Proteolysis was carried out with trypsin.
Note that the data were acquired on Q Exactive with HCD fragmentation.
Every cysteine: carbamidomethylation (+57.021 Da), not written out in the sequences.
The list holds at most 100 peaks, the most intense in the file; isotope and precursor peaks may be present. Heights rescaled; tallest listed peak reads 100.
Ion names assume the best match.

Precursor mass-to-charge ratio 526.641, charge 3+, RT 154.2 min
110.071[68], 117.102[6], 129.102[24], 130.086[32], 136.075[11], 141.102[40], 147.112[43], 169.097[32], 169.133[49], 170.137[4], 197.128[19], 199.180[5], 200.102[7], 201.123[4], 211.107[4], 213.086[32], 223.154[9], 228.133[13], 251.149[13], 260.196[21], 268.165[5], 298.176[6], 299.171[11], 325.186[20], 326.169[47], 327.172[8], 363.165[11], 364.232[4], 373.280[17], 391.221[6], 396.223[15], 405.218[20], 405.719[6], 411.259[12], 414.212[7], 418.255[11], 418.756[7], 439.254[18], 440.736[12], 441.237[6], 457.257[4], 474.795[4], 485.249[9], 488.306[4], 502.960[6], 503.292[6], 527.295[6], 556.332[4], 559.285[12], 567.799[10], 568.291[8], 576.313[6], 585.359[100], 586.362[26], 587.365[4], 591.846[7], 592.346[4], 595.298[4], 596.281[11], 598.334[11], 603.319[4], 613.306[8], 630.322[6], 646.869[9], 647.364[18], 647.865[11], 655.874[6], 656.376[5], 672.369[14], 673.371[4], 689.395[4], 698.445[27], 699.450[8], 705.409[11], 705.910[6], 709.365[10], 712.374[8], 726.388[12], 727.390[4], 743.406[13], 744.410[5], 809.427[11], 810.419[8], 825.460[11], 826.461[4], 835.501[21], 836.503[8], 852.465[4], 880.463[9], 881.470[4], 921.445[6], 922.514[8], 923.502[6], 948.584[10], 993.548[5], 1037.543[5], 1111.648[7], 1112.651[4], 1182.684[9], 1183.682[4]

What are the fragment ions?
* 147.112 = y1
* 260.196 = y2
* 373.280 = y3
* 488.306 = y4
* 585.359 = y5
* 698.445 = y6
* 835.501 = y7
* 418.255 = y7++
* 948.584 = y8
* 474.795 = y8++
* 1111.648 = y9
* 556.332 = y9++
* 1182.684 = y10
* 591.846 = y10++
* 655.874 = y11++
* 705.409 = y12++
* 502.960 = y13+++
* 169.097 = b2
* 268.165 = b3
* 396.223 = b4
* 630.322 = b6
* 743.406 = b7
* 880.463 = b8
* 440.736 = b8++
* 993.548 = b9
* 603.319 = b11++
* 129.102 = y1-H2O
* 130.086 = y1-NH3
* 646.869 = y11-H2O++
* 647.364 = y11-NH3++
* 141.102 = a2
* 852.465 = a8
* 169.133 = int(PV-CO)
* 197.128 = int(PV)
* 200.102 = int(QA)
* 213.086 = int(PD)
* 223.154 = int(LH-CO)
* 228.133 = int(VQ)
* 251.149 = int(LH)
* 299.171 = int(VQA)
* 325.186 = int(PVQ)
* 326.169 = int(IPD)
* 363.165 = int(QAY)
* 364.232 = int(LHI)
* 414.212 = int(YLH)
* 439.254 = int(IPDI)
* 485.249 = int(AYLH)
* 527.295 = int(YLHI)
* 559.285 = int(PVQAY)
* 672.369 = int(PVQAYL)
* 110.071 = imm(H)
* 136.075 = imm(Y)
* 170.137 = int(PV-CO) isotope
* 327.172 = int(IPD) isotope
* 418.756 = y7++ isotope
* 441.237 = b8++ isotope
* 503.292 = y13+++ isotope
* 586.362 = y5 isotope
* 587.365 = y5 2nd isotope
* 592.346 = y10++ isotope
* 647.865 = y11-NH3++ isotope
* 656.376 = y11++ isotope
* 673.371 = int(PVQAYL) isotope
* 699.450 = y6 isotope
* 705.910 = y12++ isotope
* 744.410 = b7 isotope
* 836.503 = y7 isotope
* 881.470 = b8 isotope
* 1112.651 = y9 isotope
* 1183.682 = y10 isotope

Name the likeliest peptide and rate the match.
APVQAYLHIPDIIK
Assignment confidence: 0.98